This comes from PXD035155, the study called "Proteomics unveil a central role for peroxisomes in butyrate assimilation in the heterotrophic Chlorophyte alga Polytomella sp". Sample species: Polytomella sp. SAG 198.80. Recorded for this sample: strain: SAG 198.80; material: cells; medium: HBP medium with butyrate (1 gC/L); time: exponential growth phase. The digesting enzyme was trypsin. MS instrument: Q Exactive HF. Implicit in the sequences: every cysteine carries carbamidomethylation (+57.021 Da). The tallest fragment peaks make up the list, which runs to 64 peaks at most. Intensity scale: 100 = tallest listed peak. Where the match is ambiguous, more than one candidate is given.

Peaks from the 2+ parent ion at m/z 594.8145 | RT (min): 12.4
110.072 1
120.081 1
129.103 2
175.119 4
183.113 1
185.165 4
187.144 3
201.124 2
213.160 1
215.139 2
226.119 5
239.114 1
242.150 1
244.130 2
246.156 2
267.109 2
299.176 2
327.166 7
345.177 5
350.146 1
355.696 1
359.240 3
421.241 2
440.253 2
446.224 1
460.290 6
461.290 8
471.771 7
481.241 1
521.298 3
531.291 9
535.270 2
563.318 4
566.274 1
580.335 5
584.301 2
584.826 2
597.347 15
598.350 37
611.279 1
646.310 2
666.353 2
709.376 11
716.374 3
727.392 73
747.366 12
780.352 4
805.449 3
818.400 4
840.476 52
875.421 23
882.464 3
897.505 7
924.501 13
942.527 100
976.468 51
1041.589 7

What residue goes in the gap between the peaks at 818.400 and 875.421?
The gap equals 57.021 and corresponds to glycine (G), which has a residue mass of 57.021.

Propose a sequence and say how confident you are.
1. LVTGATDNEIR [0.99]

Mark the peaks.
y1 = 175.119; a2 = 185.165; b2 = 213.160; y4 = 531.291; y5 = 646.310; y6 = 747.366; y7 = 818.400; y8 = 875.421; y9 = 976.468